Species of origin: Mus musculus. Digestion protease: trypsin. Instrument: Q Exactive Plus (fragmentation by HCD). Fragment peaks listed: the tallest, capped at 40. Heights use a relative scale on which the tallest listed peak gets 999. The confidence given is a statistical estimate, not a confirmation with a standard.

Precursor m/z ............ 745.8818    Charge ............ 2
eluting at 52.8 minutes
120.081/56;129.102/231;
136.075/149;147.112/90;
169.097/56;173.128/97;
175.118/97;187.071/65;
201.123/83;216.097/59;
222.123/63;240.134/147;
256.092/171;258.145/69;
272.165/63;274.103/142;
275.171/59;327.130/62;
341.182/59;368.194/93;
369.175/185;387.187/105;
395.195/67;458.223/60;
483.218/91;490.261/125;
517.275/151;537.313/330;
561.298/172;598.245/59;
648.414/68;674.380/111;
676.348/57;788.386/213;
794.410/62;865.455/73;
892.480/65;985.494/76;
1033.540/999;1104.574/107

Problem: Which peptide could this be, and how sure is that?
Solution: DASLAPAAQEPPAPR (confidence 0.99)

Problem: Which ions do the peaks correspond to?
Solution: y1 at 175.118; y5 at 537.313; y7 at 794.410; y8 at 865.455; y10 at 1033.540; y10^2 at 517.275; y11 at 1104.574; b2 at 187.071; b3 at 274.103; b4 at 387.187; b5 at 458.223; b3-H2O at 256.092; b4-H2O at 369.175; int AP at 169.097; int SL-CO at 173.128; int SL at 201.123; int APA at 240.134; int PAAQ at 368.194; int EPPA at 395.195

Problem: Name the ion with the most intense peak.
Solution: m/z 1033.540 is due to y10, that is, the last 10 residues (PAAQEPPAPR), charge 1+.

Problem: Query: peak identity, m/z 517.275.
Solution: What appears at m/z 517.275 is y10^2, namely the last 10 residues (PAAQEPPAPR), charge 2+.

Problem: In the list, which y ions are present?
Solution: y1, y5, y7, y8, y10 and y11.